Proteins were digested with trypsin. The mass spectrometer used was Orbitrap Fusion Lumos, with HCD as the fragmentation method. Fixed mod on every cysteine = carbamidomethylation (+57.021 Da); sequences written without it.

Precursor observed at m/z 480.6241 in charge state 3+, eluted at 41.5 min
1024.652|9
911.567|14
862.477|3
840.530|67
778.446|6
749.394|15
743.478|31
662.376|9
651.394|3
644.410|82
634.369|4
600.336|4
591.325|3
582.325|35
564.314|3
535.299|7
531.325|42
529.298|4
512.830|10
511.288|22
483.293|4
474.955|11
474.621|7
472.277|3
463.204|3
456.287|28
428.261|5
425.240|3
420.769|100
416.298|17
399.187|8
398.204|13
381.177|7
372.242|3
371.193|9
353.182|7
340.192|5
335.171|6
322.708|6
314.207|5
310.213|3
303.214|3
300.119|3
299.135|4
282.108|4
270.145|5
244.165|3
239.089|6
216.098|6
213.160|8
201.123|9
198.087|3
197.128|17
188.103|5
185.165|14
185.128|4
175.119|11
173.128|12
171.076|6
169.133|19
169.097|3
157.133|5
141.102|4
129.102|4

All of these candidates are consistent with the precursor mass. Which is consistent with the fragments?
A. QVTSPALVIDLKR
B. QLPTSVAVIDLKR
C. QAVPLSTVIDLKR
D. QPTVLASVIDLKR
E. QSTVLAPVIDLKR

QSTVLAPVIDLKR, candidate E. Matched b and y ions per candidate: 10 for A, 8 for B, 8 for C, 8 for D and 17 for E.

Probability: 99%
Marked peaks:
141.102: internal AP-CO
157.133: internal LA-CO
169.097: internal AP
169.133: internal PV-CO
173.128: internal TV-CO
175.119: y1
185.128: internal LA
185.165: internal VL-CO
188.103: a2
197.128: internal PV
198.087: b2-H2O
201.123: internal TV
213.160: internal VL
216.098: b2
299.135: b3-H2O
300.119: b3-NH3
303.214: y2
310.213: internal PVI
314.207: internal TVL
322.708: y5^2
372.242: y6^2
398.204: b4-H2O
399.187: b4-NH3
416.298: y3
420.769: y7^2
425.240: internal PVID
456.287: y8^2
474.621: precursor-H2O^3
474.955: precursor-H2O^3 isotope
511.288: b5-H2O
512.830: y9^2
529.298: b5
531.325: y4
582.325: b6-H2O
600.336: b6
644.410: y5
743.478: y6
778.446: b8-H2O
840.530: y7
911.567: y8
1024.652: y9